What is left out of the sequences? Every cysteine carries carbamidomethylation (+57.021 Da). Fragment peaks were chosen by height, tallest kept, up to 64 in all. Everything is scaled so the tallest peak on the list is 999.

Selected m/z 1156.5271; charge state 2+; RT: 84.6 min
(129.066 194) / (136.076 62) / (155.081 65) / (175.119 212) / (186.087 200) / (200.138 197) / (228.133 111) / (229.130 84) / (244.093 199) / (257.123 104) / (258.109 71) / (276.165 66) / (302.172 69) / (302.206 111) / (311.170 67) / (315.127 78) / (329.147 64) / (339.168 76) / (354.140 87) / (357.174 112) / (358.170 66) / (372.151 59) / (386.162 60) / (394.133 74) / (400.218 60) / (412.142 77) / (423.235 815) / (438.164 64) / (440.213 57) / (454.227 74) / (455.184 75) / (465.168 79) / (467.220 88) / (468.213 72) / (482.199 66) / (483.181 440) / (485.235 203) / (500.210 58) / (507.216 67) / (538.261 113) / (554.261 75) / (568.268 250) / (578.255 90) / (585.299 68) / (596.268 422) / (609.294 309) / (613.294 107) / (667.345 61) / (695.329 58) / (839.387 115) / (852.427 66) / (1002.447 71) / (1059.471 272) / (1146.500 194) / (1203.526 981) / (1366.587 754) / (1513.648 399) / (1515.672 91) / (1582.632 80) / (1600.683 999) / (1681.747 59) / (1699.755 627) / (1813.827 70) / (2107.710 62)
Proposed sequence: GAGAENIVSFYGSGYTEADFTR (almost certain)
Elemental formula: C102H146N26O36
Theoretical neutral mass: 2311.0393 Da
Precursor error: +0.1 ppm
Share of listed intensity explained: 80%
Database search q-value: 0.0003
Protein: Uncharacterized protein (PTTT1_LOCUS31259, A0A8J9SQ49)
Location: 159-180
Precursor neutral mass: 2311.040 Da
Stretches of unproven order: G1-A2, T16-E17
Ion assignments: [(129.066, "b2"), (136.076, "Y immonium"), (175.119, "y1"), (186.087, "b3"), (200.138, "internal NI-CO"), (228.133, "internal NI"), (229.130, "a4"), (244.093, "internal EN"), (257.123, "b4"), (258.109, "internal GAE"), (276.165, "y2"), (315.127, "internal AEN"), (329.147, "internal AGAE"), (339.168, "internal ENI-H2O"), (357.174, "internal ENI"), (358.170, "a5"), (372.151, "internal GAEN"), (386.162, "b5"), (423.235, "y3"), (482.199, "b6-H2O"), (483.181, "b6-NH3"), (500.210, "b6"), (538.261, "y4"), (585.299, "a7"), (596.268, "b7-NH3"), (609.294, "y5"), (613.294, "b7"), (695.329, "b8-NH3"), (839.387, "y7"), (1002.447, "y8"), (1059.471, "y9"), (1146.500, "y10"), (1203.526, "y11"), (1366.587, "y12"), (1513.648, "y13"), (1600.683, "y14"), (1681.747, "y15-H2O"), (1699.755, "y15")]

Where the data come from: The sample originates from Phaeodactylum tricornutum. The study provides a reference proteome of the model diatom Phaeodactylum tricornutum under nitrogen shortage. Cells were grown for 7 days in triplicate flasks in nitrogen-rich (10N10P) or nitrate-free (00N10P) artificial seawater medium, and proteomes were compared by label-free quantitative proteomics. Sample conditions: strain: Pt1 CCMP2561; material: cells; time: 7 days. Peptides were generated by digestion with trypsin. MS instrument: Q Exactive HF | fragmentation: HCD.